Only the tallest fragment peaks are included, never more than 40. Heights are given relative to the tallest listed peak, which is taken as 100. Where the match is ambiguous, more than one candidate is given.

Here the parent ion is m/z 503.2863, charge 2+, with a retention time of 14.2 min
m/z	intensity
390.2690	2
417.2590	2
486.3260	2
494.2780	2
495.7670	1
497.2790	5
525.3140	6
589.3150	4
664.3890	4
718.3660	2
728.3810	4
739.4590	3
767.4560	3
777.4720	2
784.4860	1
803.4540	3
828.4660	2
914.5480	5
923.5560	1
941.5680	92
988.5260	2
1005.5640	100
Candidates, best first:
#1 FIRPM[Oxidation]GLR [0.90]
Elemental formula: C45H76N14O10S | Monoisotopic mass: 1004.5590 Da | Precursor mass error: -0.9 ppm | Explained intensity: 51% | Residues the ladder does not order: F1-R3, P4-G6, L7-R8
Ions assigned: 1005.5640 -> parent, 525.3140 -> y_5-CH4SO, 497.2790 -> b_4-NH3, 728.3810 -> y_6-NH3, 589.3150 -> y_5, 767.4560 -> b_7-CH4SO, 718.3660 -> b_6, 417.2590 -> b_3, 494.2780 -> parent-H2O++

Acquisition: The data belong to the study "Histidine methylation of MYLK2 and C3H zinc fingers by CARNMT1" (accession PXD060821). The study covers Caenorhabditis elegans and Homo sapiens. Conditions of this sample: strain: Flp-In T-REx 293 (HEK293-derived). Proteolysis was carried out with trypsin. The spectra were recorded on timsTOF Pro.